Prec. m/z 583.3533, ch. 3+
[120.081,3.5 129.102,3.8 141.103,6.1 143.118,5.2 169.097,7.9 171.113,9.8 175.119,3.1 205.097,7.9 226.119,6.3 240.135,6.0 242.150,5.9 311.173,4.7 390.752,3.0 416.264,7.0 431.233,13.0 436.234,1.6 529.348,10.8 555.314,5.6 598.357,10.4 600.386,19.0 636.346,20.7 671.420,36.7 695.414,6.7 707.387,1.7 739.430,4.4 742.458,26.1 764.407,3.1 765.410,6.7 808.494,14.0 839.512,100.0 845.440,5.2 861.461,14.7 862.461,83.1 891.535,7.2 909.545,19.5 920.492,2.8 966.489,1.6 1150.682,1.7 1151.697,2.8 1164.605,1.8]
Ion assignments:
  175.12 y1 +R
  416.26 y3 +LQ
  529.35 y4 +I
  600.39 y5 +A
  671.42 y6 +A
  742.46 y7 +A
  839.51 y8 +P
  171.11 b2 +VA
  242.15 b3 +A
  598.36 b6 +LKD
  695.41 b7 +P
  808.49 b8 +L
  909.55 b9 +T
  891.54 b9-H2O
  143.12 a2
  141.10 int(PA-CO)
  169.10 int(PA)
  240.14 int(PAA)
  311.17 int(PAAA)
Shortlist:
* VAALKDPLTPAAAILQR [almost certain]
Modified residues: none; Formula: C79H138N22O22; Theoretical neutral mass: 1747.0356 Da; Share of listed intensity explained: 61%; Species: Trichoplusia ni

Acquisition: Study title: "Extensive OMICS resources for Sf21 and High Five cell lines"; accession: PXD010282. The study's record names Spodoptera frugiperda and Trichoplusia ni. Sample conditions: strain: High Five; material: cells; extract: tryptic peptides, high pH reversed-phase prefractionated; method: MaxQuant Andromeda peak list, HCD FTMS. The protease used was trypsin. Fragment m/z values are singly charged equivalents where a charge could be assigned, and as recorded otherwise.